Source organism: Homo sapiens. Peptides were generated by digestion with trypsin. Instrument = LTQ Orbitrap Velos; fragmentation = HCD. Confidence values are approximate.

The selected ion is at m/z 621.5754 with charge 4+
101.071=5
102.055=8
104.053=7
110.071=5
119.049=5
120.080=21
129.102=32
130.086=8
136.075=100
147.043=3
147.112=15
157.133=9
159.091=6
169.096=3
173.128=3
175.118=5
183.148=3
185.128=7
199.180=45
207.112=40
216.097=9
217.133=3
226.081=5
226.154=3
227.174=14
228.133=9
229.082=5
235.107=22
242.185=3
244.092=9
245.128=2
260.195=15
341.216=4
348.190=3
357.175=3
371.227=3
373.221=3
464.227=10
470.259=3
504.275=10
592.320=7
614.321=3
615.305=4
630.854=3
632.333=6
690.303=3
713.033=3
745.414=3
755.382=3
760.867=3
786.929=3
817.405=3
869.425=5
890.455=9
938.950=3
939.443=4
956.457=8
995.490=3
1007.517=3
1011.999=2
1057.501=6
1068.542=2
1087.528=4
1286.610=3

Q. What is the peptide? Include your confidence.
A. LINEWSRPIFGLTSNYKGMTR
Confidence: 99%
Next best: none

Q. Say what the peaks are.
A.
102.055,E immonium
104.053,M immonium
120.080,F immonium
136.075,Y immonium
159.091,W immonium
175.118,y_1
199.180,a_2
216.097,NE-CO internal
226.081,NE-H2O internal
227.174,b_2
228.133,IN internal
244.092,NE internal
341.216,b_3
357.175,INE internal
464.227,y_4
470.259,b_4
592.320,y_5
755.382,y_6
869.425,y_7
956.457,y_8
1007.517,y_17(2+)
1057.501,y_9

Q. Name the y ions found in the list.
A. y1, y4, y5, y6, y7, y8, y9 and y17.

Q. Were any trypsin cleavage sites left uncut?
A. 1 left uncut: after K17.

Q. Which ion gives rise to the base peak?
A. The ion observed at m/z 136.075 is Y immonium. It represents the immonium ion of tyrosine.

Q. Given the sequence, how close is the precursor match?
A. The mass error is -2.7 ppm, as the calculated m/z is 621.5771.